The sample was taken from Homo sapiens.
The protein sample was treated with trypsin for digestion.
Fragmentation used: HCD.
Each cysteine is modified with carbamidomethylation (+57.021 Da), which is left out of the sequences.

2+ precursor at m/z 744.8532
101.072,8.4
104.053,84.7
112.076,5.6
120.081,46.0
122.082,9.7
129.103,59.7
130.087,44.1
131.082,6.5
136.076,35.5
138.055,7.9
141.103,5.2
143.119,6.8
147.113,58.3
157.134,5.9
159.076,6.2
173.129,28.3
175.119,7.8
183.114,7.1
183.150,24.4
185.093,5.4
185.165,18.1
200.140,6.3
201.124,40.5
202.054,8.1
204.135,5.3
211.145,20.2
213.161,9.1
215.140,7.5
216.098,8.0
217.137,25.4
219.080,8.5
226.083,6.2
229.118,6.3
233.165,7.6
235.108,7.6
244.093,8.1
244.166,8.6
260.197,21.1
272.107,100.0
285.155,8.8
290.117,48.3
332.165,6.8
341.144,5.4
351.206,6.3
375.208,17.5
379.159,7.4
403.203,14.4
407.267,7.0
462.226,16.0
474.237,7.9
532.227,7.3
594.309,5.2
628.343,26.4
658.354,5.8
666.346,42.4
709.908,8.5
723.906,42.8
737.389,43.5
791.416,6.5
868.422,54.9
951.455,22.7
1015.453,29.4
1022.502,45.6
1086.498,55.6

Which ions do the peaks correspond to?
147.113 → y1 +K
260.197 → y2 +I
407.267 → y3 +F
666.346 → y6 +GSD
737.389 → y7 +A
868.422 → y8 +M
1015.453 → y9 +M(ox)
1086.498 → y10 +A
159.076 → b2 +AS
290.117 → b3 +M
403.203 → b4 +I
474.237 → b5 +A
129.103 → y1-H2O
130.087 → y1-NH3
1022.502 → y10-CH4SO
272.107 → b3-H2O
131.082 → a2
375.208 → a4
216.098 → internal AGS
219.080 → internal SM
332.165 → internal SMI
104.053 → imm M
120.081 → imm F

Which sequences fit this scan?
ASMIAM(ox)MAGSDFIK [98%]

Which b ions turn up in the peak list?
b2, b3, b4 and b5.